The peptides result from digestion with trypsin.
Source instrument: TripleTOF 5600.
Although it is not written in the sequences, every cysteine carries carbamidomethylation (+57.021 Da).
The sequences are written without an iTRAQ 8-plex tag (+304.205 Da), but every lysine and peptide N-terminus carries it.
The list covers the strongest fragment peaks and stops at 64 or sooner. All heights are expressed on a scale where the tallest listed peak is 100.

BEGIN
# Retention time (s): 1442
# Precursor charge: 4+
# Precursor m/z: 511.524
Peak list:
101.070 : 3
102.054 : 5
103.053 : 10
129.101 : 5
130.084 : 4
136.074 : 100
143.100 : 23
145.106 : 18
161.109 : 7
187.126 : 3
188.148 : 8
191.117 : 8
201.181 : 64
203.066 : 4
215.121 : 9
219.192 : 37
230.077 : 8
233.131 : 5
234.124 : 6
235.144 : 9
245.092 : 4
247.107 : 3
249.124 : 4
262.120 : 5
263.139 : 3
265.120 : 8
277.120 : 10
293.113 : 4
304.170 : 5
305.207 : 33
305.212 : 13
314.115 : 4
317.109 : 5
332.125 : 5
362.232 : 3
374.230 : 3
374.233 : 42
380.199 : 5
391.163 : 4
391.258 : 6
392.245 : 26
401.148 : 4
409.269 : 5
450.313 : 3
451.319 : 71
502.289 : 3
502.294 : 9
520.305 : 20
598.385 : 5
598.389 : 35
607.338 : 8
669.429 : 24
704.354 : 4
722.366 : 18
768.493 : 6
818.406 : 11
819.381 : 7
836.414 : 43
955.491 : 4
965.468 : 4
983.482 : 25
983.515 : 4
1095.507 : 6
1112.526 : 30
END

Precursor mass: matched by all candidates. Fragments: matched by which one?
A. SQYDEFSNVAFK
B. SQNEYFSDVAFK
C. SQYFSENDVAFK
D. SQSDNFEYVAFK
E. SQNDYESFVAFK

Candidate D.

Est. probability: 0.99
Marked peaks:
101.070  Imm-Q
136.074  Imm-Y
203.066  int. SD
230.077  int. DN
234.124  int. NF-28
235.144  int. YV-28
249.124  int. FE-28
262.120  int. NF
263.139  int. YV
265.120  int. EY-28
277.120  int. FE
293.113  int. EY
305.212  tag ion
317.109  int. SDN
391.163  int. NFE
392.245  b1
451.319  y1
502.294  b2-18
520.305  b2
598.385  y2
607.338  b3
669.429  y3
704.354  b4-18
722.366  b4
768.493  y4
818.406  b5-18
819.381  b5-17
836.414  b5
965.468  b6-18
983.482  b6
1095.507  b7-17
1112.526  b7